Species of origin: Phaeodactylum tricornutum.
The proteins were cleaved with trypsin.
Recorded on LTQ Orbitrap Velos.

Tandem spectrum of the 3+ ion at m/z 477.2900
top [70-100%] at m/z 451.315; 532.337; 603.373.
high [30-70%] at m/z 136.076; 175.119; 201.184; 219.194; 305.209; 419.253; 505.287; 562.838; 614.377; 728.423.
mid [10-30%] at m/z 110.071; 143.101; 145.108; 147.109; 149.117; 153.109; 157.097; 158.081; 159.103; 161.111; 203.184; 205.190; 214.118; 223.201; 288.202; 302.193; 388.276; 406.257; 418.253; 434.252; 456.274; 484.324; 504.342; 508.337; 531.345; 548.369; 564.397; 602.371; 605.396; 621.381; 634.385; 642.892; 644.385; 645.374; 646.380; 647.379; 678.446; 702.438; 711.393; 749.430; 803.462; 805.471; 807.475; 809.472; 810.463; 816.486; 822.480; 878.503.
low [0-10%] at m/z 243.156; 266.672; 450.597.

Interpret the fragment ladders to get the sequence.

From precursor m/z 477.2900 and charge 3+, the neutral mass comes to 1428.848 Da.

y-ion ladder, read starting at the C-terminus, from H2O plus a proton (19.018):
y1 451.315: +432.297 = K(+304.21)
y2 614.377: +163.062 = Y
y3 728.423: +114.046 = N
Last y -> MH+ (whole peptide): 701.43 = residues left unassigned

b series, reading in from the N-terminus, initial value a proton (1.007):
b1 419.253: +418.246 = N with the terminal +304.21
b2 532.337: +113.084 = L/I
b3 603.373: +71.036 = A
b4 702.438: +99.065 = V
b5 816.486: +114.048 = N
From the last b ion up to MH+ less water: 595.36 = a gap consistent with K(+304.21) + Y

Answer: the peptide is (itraq8)-NLAVNYK(itraq8), with calculated mass 1428.855 Da. Note that the steps do not separate L from I.

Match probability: 99%
Peak labels:
451.315: y1
614.377: y2
728.423: y3
419.253: b1
532.337: b2
603.373: b3
702.438: b4
816.486: b5
711.393: y3-NH3
809.472: y4-H2O
810.463: y4-NH3
504.342: a2
136.076: imm Y
305.209: cleaved tag